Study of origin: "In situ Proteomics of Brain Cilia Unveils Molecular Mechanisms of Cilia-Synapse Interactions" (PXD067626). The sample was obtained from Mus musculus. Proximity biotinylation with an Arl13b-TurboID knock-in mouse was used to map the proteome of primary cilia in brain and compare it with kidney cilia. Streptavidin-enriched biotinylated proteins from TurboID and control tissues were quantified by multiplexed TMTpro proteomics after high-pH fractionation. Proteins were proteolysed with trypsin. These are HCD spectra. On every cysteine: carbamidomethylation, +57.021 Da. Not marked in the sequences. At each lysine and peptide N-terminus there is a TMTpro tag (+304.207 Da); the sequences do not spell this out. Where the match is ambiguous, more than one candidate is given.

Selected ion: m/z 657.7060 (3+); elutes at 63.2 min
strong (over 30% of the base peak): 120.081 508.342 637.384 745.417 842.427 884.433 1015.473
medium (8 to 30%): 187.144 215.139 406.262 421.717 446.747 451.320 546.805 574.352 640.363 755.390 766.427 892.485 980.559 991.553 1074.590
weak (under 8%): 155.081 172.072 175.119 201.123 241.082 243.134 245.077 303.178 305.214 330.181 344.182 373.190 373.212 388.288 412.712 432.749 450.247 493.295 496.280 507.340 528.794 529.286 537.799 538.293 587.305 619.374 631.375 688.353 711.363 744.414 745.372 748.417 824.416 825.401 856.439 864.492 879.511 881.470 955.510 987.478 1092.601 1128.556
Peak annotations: 451.320 (y1 +K) | 508.342 (y2 +G) | 637.384 (y3 +E) | 766.427 (y4 +E) | 879.511 (y5 +L) | 980.559 (y6 +T) | 406.262 (b1 +T) | 574.352 (b3 +PA) | 631.375 (b4 +G) | 745.417 (b5 +N) | 892.485 (b6 +F) | 991.553 (b7 +V) | 1092.601 (b8 +T) | 619.374 (y3-H2O) | 748.417 (y4-H2O) | 1074.590 (b8-H2O) | 864.492 (a6) | 172.072 (internal-GN) | 187.144 (internal-TL-CO) | 201.123 (internal-VT) | 215.139 (internal-TL) | 243.134 (internal-LE) | 344.182 (internal-TLE) | 120.081 (Imm-F) | 305.214 (intact tag)
Hits:
#1 TPAGNFVTLEEGK [99%]
Elemental formula: C76[13C]14H145N17[15N]4O27
Monoisotopic mass: 1970.0970 Da
Precursor error: -0.4 ppm
Bonds covered: 11 of 12
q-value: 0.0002
From protein: Nicotinamide phosphoribosyltransferase (Nampt, Q99KQ4)
Order not shown by the fragments: P2-A3